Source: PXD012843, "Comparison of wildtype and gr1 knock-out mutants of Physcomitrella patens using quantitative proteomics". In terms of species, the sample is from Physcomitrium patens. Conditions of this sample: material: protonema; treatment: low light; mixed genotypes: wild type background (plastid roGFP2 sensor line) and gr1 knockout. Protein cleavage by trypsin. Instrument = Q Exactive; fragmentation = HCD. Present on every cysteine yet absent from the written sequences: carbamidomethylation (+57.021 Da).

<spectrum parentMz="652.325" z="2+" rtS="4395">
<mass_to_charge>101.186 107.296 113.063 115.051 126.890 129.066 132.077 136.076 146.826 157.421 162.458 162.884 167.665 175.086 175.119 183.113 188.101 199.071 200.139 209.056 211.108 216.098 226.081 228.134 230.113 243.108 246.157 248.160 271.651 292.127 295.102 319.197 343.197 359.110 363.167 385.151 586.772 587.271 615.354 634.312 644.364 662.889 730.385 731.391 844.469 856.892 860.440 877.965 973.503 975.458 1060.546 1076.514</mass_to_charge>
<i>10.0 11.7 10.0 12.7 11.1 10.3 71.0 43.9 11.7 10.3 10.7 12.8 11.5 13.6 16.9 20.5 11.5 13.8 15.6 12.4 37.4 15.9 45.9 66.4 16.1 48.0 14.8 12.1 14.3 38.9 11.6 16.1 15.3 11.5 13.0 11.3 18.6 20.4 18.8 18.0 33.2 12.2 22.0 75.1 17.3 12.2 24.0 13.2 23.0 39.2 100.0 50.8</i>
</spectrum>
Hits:
- LNTDESPDIATK, 99%
Calculated mass: 1302.6303 Da | Matched intensity: 33% | Bonds covered: 7 of 11 | Protein's organism: Physcomitrium patens | Precursor neutral mass: 1302.635 Da | Order taken from the database: L1-N2, P7-I9, T11-K12
Labelled peaks: 731.391: y7, 228.134: b2, 1076.514: y10, 975.458: y9, 211.108: b2-NH3, 644.364: y6, 860.440: y8, 587.271: y11-NH3++, 586.772: y11-H2O++, 319.197: y3, 200.139: a2, 248.160: y2